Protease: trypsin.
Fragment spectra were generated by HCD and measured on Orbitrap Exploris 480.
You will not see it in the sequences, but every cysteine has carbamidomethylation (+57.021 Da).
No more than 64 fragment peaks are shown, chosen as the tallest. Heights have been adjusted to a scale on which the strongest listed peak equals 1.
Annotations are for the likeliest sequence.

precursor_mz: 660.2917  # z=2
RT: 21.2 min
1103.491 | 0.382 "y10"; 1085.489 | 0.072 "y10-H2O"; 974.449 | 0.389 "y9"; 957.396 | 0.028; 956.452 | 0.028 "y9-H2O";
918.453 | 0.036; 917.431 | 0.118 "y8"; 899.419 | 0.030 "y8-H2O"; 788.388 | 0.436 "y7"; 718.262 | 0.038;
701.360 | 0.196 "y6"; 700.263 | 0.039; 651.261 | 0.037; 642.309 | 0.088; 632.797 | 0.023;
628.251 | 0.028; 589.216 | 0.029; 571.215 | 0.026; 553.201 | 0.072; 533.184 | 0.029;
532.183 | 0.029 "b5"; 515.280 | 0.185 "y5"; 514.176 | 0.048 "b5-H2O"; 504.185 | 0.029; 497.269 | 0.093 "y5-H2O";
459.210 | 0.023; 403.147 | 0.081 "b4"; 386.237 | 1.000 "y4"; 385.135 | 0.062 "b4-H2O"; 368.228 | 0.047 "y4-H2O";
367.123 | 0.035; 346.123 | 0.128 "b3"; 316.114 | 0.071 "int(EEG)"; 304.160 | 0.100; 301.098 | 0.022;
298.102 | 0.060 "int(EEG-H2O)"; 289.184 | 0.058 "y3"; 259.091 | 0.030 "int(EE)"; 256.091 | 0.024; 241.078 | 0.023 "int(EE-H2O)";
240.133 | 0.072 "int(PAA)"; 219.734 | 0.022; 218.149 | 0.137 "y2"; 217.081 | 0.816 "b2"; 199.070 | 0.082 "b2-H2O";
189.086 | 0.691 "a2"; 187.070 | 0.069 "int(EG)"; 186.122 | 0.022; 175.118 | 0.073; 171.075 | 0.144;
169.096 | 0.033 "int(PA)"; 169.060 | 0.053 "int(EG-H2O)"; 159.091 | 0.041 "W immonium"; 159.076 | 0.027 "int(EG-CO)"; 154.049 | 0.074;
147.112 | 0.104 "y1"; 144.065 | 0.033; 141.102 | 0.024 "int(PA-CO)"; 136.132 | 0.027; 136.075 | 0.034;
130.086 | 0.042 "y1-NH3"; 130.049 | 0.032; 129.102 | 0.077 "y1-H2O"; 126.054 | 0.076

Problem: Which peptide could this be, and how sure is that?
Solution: SEEGESWEPAAK, 0.99